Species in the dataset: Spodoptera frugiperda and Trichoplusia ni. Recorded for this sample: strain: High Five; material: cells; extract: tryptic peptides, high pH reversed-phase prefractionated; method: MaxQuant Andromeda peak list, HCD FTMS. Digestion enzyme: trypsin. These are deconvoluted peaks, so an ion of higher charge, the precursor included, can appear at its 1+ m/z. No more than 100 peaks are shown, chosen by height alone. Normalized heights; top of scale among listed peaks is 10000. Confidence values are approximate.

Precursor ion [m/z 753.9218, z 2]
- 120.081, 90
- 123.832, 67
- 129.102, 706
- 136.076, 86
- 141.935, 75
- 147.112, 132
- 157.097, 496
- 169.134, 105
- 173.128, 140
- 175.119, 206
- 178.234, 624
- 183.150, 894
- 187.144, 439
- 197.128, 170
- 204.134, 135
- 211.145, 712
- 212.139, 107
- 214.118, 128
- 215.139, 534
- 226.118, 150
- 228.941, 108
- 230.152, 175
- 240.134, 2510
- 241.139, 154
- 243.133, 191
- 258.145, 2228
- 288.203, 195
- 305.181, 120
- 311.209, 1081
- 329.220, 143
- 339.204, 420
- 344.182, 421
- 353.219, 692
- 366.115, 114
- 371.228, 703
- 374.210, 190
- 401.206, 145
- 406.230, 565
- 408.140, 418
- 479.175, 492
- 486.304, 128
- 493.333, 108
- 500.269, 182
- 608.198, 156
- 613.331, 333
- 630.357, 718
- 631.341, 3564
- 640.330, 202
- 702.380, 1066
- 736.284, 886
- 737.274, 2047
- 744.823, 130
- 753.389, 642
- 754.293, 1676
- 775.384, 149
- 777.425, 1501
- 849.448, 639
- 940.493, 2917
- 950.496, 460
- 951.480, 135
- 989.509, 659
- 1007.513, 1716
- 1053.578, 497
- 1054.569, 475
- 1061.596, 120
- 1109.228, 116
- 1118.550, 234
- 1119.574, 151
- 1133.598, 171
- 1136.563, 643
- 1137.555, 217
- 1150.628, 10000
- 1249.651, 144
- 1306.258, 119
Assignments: 175.119 (y1), 288.203 (y2), 486.304 (y4), 630.357 (y6), 777.425 (y7), 940.493 (y8), 1053.578 (y9), 1150.628 (y10), 157.097 (b2), 258.145 (b3), 613.331 (y6-NH3), 1133.598 (y10-NH3), 240.134 (b3-H2O), 339.204 (b4-H2O), 129.102 (a2), 230.152 (a3), 169.134 (internal-VP-CO), 183.150 (internal-PI-CO), 187.144 (internal-TI-CO), 197.128 (internal-VP), 211.145 (internal-PI), 215.139 (internal-TI), 374.210 (internal-PIY), 120.081 (imm F), 136.076 (imm Y), 241.139 (b3-H2O 13C)
Candidate sequences:
  VGTVPIYFGSPTIR (secure)
Modifications: none
Monoisotopic mass: 1505.8242 Da
Error: +3.2 ppm
Matched intensity: 53%
Backbone bonds with an ion: 10 of 13
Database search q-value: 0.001
From protein: Fucosyltransferase (LOC113494688, A0A7E5VKS1)
Protein positions: 300-313
Species: Trichoplusia ni
Order not shown by the fragments: V1-G2, G9-S10, P11-T12